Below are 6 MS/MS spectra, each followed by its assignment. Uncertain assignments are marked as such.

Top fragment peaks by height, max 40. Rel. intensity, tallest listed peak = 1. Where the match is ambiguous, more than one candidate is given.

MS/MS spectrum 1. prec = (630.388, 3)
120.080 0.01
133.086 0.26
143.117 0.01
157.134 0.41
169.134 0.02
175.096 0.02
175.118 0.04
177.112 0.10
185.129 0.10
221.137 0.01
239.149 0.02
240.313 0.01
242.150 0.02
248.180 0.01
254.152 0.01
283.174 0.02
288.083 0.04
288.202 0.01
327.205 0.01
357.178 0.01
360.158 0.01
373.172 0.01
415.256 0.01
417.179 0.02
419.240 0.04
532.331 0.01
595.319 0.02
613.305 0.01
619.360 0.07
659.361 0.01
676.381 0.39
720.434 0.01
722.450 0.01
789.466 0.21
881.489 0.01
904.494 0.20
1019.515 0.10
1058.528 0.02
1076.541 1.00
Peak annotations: no ion series assigned
Peptide candidates: no confident match

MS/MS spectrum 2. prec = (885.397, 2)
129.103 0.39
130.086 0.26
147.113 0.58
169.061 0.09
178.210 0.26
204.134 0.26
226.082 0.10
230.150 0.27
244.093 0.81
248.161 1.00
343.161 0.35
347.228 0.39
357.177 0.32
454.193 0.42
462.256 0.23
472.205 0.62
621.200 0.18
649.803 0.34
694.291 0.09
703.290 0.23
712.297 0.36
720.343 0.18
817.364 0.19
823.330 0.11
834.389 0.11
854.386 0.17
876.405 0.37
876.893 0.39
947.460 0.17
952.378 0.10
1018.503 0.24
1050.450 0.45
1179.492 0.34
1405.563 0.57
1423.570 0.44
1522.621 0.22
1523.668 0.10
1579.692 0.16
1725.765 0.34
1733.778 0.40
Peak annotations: no ion series assigned
Peptide candidates: no confident match

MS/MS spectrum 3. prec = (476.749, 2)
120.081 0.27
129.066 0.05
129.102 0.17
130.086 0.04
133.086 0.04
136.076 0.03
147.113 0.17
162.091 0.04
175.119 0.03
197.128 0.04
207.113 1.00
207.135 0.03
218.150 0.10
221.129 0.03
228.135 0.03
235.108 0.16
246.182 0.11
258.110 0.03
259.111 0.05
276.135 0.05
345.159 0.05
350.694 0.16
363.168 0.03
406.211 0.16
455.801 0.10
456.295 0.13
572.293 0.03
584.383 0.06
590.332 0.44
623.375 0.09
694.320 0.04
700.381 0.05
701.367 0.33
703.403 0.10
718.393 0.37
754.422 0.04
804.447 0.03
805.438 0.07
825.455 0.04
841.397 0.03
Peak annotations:
y1	147.113
y2	246.182
y3	406.211
y5	590.332
y6	718.393
b2	235.108
b3	363.168
y1-H2O	129.102
y1-NH3	130.086
y6-NH3	701.367
b3-H2O	345.159
a2	207.113
int. FQ	276.135
immonium F	120.081
Peptide candidates:
* SFQIAC[+57.0215]VK (confidence 85%)
Mods: carbamidomethylation on C6

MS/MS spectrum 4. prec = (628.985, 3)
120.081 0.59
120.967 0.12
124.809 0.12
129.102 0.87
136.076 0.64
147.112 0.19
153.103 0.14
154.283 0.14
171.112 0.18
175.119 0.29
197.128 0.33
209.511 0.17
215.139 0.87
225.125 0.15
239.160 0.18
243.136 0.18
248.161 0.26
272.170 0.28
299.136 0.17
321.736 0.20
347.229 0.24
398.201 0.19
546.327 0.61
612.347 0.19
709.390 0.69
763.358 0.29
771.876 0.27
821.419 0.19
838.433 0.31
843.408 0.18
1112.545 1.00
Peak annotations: no ion series assigned
Peptide candidates: unidentified

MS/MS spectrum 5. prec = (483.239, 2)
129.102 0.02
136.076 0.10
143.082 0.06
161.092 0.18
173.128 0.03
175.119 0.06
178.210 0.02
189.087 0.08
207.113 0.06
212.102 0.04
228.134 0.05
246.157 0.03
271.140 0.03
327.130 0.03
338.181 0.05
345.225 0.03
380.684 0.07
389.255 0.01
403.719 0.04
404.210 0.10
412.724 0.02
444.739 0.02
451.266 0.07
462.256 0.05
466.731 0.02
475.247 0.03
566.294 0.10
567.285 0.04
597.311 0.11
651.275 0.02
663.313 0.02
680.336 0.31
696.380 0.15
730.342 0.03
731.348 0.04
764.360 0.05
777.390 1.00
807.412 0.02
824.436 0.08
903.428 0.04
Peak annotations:
y1	175.119
y2	338.181
y3	451.266
y4	566.294
y5	680.336
y6	777.390
b2	189.087
y5-NH3	663.313
y6-NH3 2+	380.684
a2	161.092
int. PN	212.102
int. PND	327.130
immonium Y	136.076
Peptide candidates:
* TSPNDLYR (confidence 95%)
Mods: none

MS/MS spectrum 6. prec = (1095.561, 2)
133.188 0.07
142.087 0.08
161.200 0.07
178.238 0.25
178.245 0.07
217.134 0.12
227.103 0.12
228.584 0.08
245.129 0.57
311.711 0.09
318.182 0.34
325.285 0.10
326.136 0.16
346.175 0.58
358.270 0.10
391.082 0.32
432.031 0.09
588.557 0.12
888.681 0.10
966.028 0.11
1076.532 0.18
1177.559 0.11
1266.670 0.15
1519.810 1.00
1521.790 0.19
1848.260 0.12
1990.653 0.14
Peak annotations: no ion series assigned
Peptide candidates: none found

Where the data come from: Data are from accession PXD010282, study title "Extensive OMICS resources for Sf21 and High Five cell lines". Organisms in this study: Spodoptera frugiperda and Trichoplusia ni. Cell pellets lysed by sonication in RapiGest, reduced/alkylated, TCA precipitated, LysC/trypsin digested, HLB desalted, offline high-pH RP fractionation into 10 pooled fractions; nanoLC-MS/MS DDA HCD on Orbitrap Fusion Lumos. Cleaved with trypsin. Processing: isotope clusters collapsed and converted to charge 1; other peaks left as measured.